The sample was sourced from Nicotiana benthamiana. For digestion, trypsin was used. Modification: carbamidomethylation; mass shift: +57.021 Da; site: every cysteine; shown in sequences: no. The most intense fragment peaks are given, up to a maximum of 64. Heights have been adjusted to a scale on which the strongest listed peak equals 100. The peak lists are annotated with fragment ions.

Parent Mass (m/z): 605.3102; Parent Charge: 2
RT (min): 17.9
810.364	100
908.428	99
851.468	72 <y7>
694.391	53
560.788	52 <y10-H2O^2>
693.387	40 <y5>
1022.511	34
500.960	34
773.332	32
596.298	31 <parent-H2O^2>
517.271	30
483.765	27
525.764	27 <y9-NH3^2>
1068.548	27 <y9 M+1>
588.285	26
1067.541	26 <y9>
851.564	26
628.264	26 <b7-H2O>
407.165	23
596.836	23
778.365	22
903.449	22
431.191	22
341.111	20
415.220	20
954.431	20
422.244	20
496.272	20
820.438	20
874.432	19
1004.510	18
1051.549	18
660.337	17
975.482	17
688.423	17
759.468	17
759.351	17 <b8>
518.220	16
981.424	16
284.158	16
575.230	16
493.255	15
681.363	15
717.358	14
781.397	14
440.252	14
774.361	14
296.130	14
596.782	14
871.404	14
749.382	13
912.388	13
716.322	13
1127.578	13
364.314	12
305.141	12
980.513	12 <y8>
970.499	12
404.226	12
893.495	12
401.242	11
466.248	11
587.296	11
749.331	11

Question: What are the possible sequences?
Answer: {"AASESAELLYR": 0.98}